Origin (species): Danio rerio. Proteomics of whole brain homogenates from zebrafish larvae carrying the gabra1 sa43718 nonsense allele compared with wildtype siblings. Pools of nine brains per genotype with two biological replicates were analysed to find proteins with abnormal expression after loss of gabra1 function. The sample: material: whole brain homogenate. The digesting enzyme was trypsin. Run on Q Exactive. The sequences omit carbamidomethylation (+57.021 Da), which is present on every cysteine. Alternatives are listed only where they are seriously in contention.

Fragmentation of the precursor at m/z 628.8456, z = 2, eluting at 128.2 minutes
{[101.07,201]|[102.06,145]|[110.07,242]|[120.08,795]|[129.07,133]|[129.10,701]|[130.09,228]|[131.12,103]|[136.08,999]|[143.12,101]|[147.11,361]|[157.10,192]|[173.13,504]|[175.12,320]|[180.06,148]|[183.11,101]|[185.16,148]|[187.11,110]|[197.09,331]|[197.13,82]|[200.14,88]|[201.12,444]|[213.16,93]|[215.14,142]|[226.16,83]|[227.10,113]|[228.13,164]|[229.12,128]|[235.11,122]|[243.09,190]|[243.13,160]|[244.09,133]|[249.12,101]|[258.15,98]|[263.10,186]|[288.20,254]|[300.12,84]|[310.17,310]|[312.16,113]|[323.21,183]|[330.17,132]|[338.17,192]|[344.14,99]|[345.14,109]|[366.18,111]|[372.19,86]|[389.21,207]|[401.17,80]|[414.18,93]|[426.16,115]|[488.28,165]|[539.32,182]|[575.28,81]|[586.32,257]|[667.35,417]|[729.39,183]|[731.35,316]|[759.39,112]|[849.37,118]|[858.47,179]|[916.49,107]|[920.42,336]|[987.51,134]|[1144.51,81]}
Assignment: GVLEEQIVNQK [0.99]
Mods: none | Chemical formula: C54H93N15O19 | Calculated mass: 1255.6772 Da | Mass error: -0.5 ppm | Matched intensity: 21% | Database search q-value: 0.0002 | Residues the ladder does not order: G1-V2, E5-I7, N9-Q10
What each peak is: [(101.07, "imm Q"), (102.06, "imm E"), (129.10, "a2+"), (130.09, "y1-NH3+"), (147.11, "y1+"), (157.10, "b2+"), (258.15, "y2-NH3+"), (372.19, "y3-NH3+"), (389.21, "y3+"), (488.28, "y4+"), (858.47, "y7+"), (987.51, "y8+")]